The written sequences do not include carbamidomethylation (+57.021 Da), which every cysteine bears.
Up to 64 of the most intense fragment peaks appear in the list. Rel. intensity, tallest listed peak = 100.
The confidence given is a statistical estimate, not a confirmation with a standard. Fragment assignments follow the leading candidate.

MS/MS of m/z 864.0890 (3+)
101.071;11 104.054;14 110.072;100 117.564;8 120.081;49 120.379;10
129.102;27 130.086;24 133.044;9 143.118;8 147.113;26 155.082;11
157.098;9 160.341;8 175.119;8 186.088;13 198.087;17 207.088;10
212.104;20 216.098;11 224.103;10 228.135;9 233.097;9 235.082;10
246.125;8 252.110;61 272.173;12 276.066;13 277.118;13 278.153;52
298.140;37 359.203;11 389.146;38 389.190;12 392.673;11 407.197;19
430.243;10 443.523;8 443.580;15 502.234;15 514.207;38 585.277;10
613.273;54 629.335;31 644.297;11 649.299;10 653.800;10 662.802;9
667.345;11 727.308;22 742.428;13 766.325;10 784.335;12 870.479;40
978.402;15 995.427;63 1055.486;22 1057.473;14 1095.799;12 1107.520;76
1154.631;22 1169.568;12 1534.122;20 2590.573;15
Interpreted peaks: 147.113 y1 +K | 278.153 y2 +M | 407.197 y3 +E | 667.345 y5 +LF | 1055.486 y8 +DCL | 252.110 b2 +HN | 514.207 b4 +FD | 613.273 b5 +V | 727.308 b6 +N | 784.335 b7 +G | 392.673 b7++ | 995.427 b9 +PN | 129.102 y1-H2O | 130.086 y1-NH3 | 389.190 y3-H2O | 235.082 b2-NH3 | 298.140 b5-H2O++ | 766.325 b7-H2O | 978.402 b9-NH3 | 653.800 b12-NH3++ | 585.277 a5 | 155.082 int. GP | 198.087 int. NT-H2O | 212.104 int. PN | 216.098 int. NT | 228.135 int. NI | 276.066 int. DC | 277.118 int. FE | 389.146 int. IDC | 502.234 int. IDCL | 104.054 Imm-M | 110.072 Imm-H | 120.081 Imm-F | 133.044 Imm-C(cam)
Best candidate: HNFDVNGPNINTVIDCLLFEMK
Conf.: 99%
Not ruled out: n/a
PTMs: only the fixed ones
Chemical formula: C114H176N30O35S2
Calculated mass: 2589.2356 Da
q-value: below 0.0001
From protein: Hexokinase (FUT82_04650, A0A0B7GQK8)
Residues: 14-35
Probably co-isolated: TMM[+15.9949]MAAIESATGIINAVQIAQASPR (3+, m/z 864.44): 175.119 y1 | 233.097 b2 | 272.173 y2 | 359.203 y3 | 430.243 y4 | 629.335 y6 | 870.479 y8 | 1154.631 y11

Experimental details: Sample details: material: cell pellet. The enzyme used for digestion was trypsin. These spectra were measured on Q Exactive.